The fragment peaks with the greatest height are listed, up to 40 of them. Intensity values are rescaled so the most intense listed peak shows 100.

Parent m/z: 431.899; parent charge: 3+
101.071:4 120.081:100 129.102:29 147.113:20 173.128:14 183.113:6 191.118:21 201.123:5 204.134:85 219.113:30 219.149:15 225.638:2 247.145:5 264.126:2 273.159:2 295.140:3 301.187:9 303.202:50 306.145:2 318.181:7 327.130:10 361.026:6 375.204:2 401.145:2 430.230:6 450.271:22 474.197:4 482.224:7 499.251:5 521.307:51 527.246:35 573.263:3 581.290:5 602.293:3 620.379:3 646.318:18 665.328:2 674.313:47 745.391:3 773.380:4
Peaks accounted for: 120.081 Imm-F | 129.102 y1-H2O | 147.113 y1 | 173.128 a2 | 183.113 b2-H2O | 191.118 int(AF-CO) | 201.123 b2 | 204.134 y2 | 219.113 int(AF) | 219.149 int(FV-CO) | 225.638 y4^2 | 247.145 int(FV) | 303.202 y3 | 318.181 int(VAF) | 375.204 int(AFVG) | 450.271 y4 | 521.307 y5 | 620.379 y6 | 646.318 a6 | 674.313 b6 | 745.391 a7 | 773.380 b7
Match: TVMENVVAFVGK (75%)

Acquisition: The study develops a visible light-driven photocatalytic conversion of tetrazoles into nitrile imines that react with carboxylic acids in water, used to label carboxylic acid residues in proteins. Purified model proteins (bovine serum albumin, aldolase, chymotrypsinogen, glutathione S-transferase) and a control versus probe-treated sample were analysed by mass spectrometry to identify labelled sites. The sample: material: bovine serum albumin protein. Enzymatic digestion was performed using trypsin. The method of fragmentation was HCD.